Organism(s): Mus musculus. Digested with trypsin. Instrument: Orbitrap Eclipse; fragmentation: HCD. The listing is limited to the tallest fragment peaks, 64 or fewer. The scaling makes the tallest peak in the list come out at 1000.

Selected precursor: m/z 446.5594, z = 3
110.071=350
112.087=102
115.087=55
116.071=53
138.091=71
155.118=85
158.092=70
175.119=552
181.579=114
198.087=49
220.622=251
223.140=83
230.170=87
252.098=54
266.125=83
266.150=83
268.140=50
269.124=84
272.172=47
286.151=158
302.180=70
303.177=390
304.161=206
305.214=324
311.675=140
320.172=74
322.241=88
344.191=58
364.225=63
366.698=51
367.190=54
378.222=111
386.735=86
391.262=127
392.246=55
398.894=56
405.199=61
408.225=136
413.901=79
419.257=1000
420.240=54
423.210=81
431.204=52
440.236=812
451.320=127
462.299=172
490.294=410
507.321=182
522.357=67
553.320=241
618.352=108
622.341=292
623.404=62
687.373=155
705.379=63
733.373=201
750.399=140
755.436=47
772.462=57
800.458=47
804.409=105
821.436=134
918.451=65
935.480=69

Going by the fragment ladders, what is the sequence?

The uncharged mass of the precursor at m/z 446.5594 (3+) is 1336.656 Da.

y-ion series, C-terminus onward, starting at 19.018 (water plus a proton):
y1 175.119: +156.101 = R
y2 303.177: +128.058 = Q
y3 440.236: +137.059 = H
y4 553.320: +113.084 = L/I
How far from the last y ion to MH+? 784.34 = unidentified residues

Series: b; read from: N-terminus; start: a proton (1.007):
b1 419.257: +418.250 = N with the terminal +304.21
b2 490.294: +71.037 = A
b3 618.352: +128.058 = Q

The complement of y 553.320 lies 167.00 from b 618.352: S(+79.97)

Spectrum assigned to [+304.2071]-NAQS[+79.9663]IHQR (calc. 1336.657 Da). Telling L from I takes more than these masses.

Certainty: near certain
What each peak is: 110.071 immonium H, 112.087 immonium R-NH3, 158.092 y1-NH3, 175.119 y1, 220.622 y3²⁺, 266.125 internal HQ, 286.151 y2-NH3, 303.177 y2, 305.214 tag ion, 311.675 y5-H3PO4²⁺, 391.262 a1, 413.901 precursor-H3PO4³⁺, 419.257 b1, 423.210 y3-NH3, 440.236 y3, 462.299 a2, 490.294 b2, 553.320 y4, 618.352 b3, 622.341 y5-H3PO4, 687.373 b4-H3PO4, 750.399 y6-H3PO4, 800.458 b5-H3PO4, 821.436 y7-H3PO4